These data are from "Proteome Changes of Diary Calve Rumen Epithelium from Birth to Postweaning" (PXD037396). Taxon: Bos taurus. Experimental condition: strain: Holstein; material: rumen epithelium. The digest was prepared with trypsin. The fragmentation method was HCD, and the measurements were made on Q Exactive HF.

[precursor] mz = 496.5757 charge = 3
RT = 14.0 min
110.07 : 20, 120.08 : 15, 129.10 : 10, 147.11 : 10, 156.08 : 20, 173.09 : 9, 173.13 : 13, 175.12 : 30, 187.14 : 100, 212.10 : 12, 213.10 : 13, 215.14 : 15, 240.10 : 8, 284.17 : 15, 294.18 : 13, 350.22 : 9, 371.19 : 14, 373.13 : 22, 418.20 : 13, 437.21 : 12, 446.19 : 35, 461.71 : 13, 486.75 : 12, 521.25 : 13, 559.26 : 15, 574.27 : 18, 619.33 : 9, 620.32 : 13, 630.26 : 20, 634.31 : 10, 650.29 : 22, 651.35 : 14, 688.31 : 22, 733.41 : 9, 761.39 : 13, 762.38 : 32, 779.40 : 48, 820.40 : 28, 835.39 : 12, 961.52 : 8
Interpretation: NHGHIVTVASVC(+57.02)GH, probability 0.85
Formula: C62H98N22O19S
Precursor mass error: -3.1 ppm
Intensity explained: 21%
Bonds covered: 5 of 13
Taxon: Bos taurus
Neutral mass: 1486.705 Da
Cleavage: one end was not made by the enzyme
Order not shown by the fragments: N1-H4, I5-V8, A9-V11
What each peak is:
- y1, 156.08
- y2, 213.10
- y3, 373.13
- y6, 630.26
- b4, 446.19
- b7-H2O++, 371.19
- a4, 418.20
- Imm-H, 110.07